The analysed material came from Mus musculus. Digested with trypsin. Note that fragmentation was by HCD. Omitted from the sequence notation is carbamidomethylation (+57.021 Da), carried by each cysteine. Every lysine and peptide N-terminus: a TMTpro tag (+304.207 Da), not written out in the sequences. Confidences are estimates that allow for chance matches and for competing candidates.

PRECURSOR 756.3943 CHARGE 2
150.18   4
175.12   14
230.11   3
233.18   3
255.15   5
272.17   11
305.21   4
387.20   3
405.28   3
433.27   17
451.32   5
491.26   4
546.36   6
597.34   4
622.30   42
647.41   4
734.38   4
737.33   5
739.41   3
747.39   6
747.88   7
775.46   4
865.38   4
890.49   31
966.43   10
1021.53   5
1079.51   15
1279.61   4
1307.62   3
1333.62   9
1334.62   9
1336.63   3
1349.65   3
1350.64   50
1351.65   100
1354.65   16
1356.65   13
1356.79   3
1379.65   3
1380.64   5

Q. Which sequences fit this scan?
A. QLTQDMSTQR (very high, 99%)

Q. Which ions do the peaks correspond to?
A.
175.12: y1+
230.11: TQ internal
305.21: tag ion
387.20: y3-NH3+
405.28: a1+
433.27: b1+
491.26: y4+
546.36: b2+
622.30: y5+
647.41: b3+
737.33: y6+
747.39: prec-H2O++
747.88: prec-NH3++
775.46: b4+
865.38: y7+
890.49: b5+
966.43: y8+
1021.53: b6+
1079.51: y9+

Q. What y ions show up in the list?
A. y1, y4, y5, y6, y7, y8 and y9.

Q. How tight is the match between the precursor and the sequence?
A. With a calculated m/z of 756.3940, the error comes to +0.4 ppm.

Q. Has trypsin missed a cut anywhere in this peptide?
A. There are none.